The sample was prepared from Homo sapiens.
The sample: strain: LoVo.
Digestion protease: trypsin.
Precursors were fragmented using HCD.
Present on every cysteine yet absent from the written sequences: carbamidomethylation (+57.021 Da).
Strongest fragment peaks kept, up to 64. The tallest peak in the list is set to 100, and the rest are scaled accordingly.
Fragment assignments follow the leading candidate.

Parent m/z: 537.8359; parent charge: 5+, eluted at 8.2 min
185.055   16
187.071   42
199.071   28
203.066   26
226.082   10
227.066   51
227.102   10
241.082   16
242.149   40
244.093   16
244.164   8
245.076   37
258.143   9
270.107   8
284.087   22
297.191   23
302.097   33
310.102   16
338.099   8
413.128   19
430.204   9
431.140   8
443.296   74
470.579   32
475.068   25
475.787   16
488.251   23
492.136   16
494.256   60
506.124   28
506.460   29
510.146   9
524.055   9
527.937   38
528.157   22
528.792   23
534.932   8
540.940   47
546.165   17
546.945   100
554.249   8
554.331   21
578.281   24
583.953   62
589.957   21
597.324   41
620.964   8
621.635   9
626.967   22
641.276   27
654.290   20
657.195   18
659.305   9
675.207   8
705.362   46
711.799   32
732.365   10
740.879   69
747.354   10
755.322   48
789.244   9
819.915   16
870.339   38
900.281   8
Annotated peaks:
- y4, 443.296
- y10(2+), 528.792
- y11(2+), 597.324
- y13(2+), 705.362
- y13(3+), 470.579
- y14(2+), 740.879
- y14(3+), 494.256
- y15(3+), 527.937
- y16(2+), 819.915
- y16(3+), 546.945
- y17(3+), 589.957
- b2, 245.076
- b3, 302.097
- b4, 431.140
- b5, 546.165
- b6, 675.207
- b7, 789.244
- y5-H2O, 554.331
- y14-NH3(2+), 732.365
- b2-H2O, 227.066
- b3-H2O, 284.087
- b4-H2O, 413.128
- b5-H2O, 528.157
- b6-H2O, 657.195
- b8-H2O, 900.281
- int. GE, 187.071
- int. EN-H2O, 226.082
- int. EP, 227.102
- int. EN, 244.093
- int. KE, 258.143
- int. PAK, 297.191
Leading candidate: EDGEDENEEGTASEHGGQNKEPAKK (99%)
PTMs: none
Molecular formula: C106H165N33O49
Explained intensity: 56%
Source protein: Fanconi anemia group I protein (FANCI, Q9NVI1)
Organism: Homo sapiens